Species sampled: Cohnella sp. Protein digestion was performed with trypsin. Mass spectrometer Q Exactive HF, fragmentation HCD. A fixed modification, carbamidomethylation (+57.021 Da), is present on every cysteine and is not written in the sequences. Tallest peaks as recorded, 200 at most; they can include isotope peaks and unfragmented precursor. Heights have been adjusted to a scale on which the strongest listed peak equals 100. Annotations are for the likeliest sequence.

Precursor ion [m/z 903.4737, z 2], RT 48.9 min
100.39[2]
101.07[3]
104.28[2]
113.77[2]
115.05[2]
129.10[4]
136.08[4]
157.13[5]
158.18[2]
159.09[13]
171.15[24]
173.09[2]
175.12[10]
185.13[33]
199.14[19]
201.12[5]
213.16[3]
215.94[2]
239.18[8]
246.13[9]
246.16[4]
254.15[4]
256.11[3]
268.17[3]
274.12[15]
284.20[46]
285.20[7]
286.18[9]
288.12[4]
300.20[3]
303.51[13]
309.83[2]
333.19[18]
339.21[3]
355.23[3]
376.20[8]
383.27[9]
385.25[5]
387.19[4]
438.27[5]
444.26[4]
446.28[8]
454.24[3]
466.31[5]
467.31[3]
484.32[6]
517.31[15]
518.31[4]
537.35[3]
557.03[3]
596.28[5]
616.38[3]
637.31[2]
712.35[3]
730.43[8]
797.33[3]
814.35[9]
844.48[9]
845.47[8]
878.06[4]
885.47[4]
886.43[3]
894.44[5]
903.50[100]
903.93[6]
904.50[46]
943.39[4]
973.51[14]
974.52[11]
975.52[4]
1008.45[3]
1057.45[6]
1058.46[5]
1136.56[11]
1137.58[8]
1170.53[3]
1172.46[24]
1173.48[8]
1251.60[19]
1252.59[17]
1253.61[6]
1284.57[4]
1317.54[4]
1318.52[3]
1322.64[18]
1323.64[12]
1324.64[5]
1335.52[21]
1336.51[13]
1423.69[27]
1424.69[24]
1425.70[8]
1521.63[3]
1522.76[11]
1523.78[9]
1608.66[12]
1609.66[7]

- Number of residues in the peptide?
  It contains 17 residues.

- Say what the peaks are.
  175.12 y(1), 246.16 y(2), 333.19 y(3), 446.28 y(4), 517.31 y(5), 616.38 y(6), 730.43 y(7), 844.48 y(8), 973.51 y(9), 1136.56 y(10), 1251.60 y(11), 1322.64 y(12), 1423.69 y(13), 712.35 y(13)(2+), 1522.76 y(14), 185.13 b(2), 284.20 b(3), 383.27 b(4), 484.32 b(5), 466.31 b(5)-18, 537.35 b(6)-18, 157.13 a(2), 171.15 int VV-28, 173.09 int TA, 199.14 int VV, 201.12 int VT, 213.16 int LV, 288.12 int TAD, 300.20 int VVT, 387.19 int VTAD, 136.08 imm. Y, 285.20 b(3) M+1, 518.31 y(5) M+1, 845.47 y(8) M+1, 974.52 y(9) M+1, 975.52 y(9) M+2, 1252.59 y(11) M+1, 1323.64 y(12) M+1, 1324.64 y(12) M+2, 1424.69 y(13) M+1, 1425.70 y(13) M+2

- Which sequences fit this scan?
  ALVVTADYENNVALSAR
Posterior probability: 0.99
Runners-up: none

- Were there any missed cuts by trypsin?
  It has none.

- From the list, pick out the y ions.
  y1, y2, y3, y4, y5, y6, y7, y8, y9, y10, y11, y12, y13 and y14.

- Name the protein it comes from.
  Large ribosomal subunit protein uL4 (rplD, A0ABT6T980, Cohnella hashimotonis), residues 152 to 168.

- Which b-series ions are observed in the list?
  b2, b3, b4 and b5.